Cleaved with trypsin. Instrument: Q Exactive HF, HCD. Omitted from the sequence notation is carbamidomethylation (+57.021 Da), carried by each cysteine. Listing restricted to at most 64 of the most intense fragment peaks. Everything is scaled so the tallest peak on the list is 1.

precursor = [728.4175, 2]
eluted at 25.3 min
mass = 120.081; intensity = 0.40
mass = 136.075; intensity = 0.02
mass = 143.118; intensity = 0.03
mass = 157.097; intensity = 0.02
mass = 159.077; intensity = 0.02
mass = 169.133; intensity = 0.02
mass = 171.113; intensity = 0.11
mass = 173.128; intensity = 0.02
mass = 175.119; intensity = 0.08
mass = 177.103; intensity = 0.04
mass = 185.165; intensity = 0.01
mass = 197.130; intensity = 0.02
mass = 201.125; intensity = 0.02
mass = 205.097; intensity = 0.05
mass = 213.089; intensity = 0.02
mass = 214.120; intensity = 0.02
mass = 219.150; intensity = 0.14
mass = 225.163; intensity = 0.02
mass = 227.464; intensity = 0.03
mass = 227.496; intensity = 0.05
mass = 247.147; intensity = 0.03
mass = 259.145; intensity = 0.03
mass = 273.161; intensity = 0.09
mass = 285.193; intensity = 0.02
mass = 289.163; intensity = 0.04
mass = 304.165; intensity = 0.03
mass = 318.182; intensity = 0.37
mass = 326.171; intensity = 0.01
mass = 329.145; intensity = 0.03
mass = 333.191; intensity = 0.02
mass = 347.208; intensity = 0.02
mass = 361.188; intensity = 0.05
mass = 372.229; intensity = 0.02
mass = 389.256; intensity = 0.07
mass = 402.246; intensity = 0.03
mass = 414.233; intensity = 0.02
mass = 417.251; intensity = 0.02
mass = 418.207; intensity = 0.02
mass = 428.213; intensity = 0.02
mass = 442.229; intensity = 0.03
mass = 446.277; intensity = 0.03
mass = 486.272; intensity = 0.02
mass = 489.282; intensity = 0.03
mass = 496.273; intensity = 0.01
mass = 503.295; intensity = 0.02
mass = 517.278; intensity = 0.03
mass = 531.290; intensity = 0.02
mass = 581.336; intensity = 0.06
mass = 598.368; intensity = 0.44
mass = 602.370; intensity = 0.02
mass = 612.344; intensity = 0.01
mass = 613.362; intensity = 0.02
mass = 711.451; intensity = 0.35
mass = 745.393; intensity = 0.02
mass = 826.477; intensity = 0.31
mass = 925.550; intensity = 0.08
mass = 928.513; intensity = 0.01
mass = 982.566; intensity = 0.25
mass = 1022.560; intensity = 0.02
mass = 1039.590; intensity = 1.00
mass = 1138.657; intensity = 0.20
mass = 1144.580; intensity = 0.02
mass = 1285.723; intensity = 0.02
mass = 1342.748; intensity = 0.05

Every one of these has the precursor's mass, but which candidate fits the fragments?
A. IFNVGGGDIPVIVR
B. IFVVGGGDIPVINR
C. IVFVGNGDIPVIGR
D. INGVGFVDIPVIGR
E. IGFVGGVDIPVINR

IGFVGGVDIPVINR, candidate E. A count of matched b and y ions gives 5 for A, 8 for B, 3 for C, 2 for D and 17 for E.

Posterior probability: 0.99
Peak assignments: {"1039.59": "y10", "598.37": "y5", "120.08": "immonium F", "318.18": "b3", "711.45": "y6", "826.48": "y7", "982.57": "y9", "1138.66": "y11", "171.11": "b2", "925.55": "y8", "175.12": "y1", "389.26": "a4", "581.34": "y5-NH3", "1342.75": "y13", "205.10": "internal-GF", "361.19": "internal-GFVG", "177.10": "internal-GF-CO", "289.16": "y2", "304.17": "internal-GFV", "329.15": "internal-GGVD", "402.25": "y3", "143.12": "a2", "531.29": "b6", "214.12": "internal-VGG", "157.10": "internal-VG", "745.39": "b8", "417.25": "b4", "169.13": "internal-PV-CO", "197.13": "internal-PV", "503.30": "a6", "1022.56": "y10-NH3", "1285.72": "y12", "326.17": "internal-DIP"}